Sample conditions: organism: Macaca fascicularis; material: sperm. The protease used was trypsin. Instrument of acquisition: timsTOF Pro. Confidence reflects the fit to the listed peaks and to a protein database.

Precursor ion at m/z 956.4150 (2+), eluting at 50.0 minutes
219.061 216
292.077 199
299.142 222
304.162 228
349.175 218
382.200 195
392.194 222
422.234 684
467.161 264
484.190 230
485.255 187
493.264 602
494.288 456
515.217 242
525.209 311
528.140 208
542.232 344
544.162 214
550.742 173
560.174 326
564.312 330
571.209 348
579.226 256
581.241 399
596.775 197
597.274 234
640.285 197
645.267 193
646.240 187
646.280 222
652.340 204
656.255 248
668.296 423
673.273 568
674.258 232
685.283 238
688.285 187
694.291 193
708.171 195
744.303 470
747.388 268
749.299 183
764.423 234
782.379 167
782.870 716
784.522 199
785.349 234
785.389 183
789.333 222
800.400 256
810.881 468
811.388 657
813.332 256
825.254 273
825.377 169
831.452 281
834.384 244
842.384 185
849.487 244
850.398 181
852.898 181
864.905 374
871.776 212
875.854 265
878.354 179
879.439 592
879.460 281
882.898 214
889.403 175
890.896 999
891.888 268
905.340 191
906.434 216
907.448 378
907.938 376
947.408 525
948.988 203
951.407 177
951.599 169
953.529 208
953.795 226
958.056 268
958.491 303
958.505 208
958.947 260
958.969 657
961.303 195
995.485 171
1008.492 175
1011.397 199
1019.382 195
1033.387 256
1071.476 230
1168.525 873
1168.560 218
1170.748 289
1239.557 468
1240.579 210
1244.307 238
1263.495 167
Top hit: MC(cam)GPNLAC(cam)EDLSAAFQK
Posterior probability: 99%
Monoisotopic mass: 1910.8325 Da; Precursor error: -8.9 ppm; Backbone bonds with an ion: 11 of 16; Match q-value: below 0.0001; Precursor neutral mass: 1910.815 Da; Order taken from the database: P4-L6, L11-S12, F15-K17
Fragment matches:
| m/z | ion |
|---|---|
| 292.08 | b2 |
| 422.23 | y3 |
| 493.26 | y4 |
| 564.31 | y5 |
| 656.26 | b6-NH3 |
| 673.27 | b6 |
| 744.30 | b7 |
| 747.39 | y7-NH3 |
| 764.42 | y7 |
| 782.38 | y14++ |
| 810.88 | y15++ |
| 811.39 | y15++ M+1 |
| 879.46 | y8 |
| 890.90 | y16++ |
| 947.41 | precursor-H2O++ |
| 1008.49 | y9 |
| 1033.39 | b9 |
| 1168.53 | y10 |
| 1239.56 | y11 |